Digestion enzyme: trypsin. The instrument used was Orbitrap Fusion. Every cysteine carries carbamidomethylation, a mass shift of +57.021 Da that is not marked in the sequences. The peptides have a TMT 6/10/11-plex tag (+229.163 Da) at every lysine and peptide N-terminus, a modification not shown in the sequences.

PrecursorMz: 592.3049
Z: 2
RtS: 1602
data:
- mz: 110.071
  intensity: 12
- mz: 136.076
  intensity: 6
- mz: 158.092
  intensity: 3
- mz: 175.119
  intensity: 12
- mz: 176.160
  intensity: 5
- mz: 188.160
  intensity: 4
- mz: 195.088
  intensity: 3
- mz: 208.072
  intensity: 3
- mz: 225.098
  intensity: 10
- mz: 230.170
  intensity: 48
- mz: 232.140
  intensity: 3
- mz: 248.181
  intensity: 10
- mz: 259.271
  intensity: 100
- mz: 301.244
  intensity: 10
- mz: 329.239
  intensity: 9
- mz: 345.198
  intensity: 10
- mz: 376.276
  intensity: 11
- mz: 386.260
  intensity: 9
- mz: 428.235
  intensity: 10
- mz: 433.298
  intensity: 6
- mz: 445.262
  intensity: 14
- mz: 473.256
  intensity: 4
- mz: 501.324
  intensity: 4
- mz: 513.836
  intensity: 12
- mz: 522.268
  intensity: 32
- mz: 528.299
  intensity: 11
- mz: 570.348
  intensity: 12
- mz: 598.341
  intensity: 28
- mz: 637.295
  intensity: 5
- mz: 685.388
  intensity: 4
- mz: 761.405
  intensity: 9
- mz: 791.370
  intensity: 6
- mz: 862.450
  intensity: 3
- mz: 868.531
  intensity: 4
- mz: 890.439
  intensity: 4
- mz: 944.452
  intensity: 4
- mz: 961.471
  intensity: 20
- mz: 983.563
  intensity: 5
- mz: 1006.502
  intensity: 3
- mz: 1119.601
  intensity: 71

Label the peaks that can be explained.
136.076 [imm. Y] | 158.092 [y1-NH3] | 175.119 [y1] | 230.170 [cleaved tag] | 301.244 [a1] | 329.239 [b1] | 386.260 [b2] | 522.268 [y4-CH4SO] | 570.348 [a4] | 598.341 [b4] | 637.295 [y5-CH4SO] | 761.405 [b5] | 791.370 [y7-CH4SO] | 862.450 [b6]

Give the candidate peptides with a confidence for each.
VGPN(+0.98)YTM(+15.99)R, probability 0.95

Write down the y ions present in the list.
y1.

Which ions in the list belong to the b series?
b1, b2, b4, b5 and b6.

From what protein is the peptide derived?
NAD-dependent malic enzyme 1 (mleA, P54572), residues 43 to 50.

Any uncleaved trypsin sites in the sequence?
None were missed.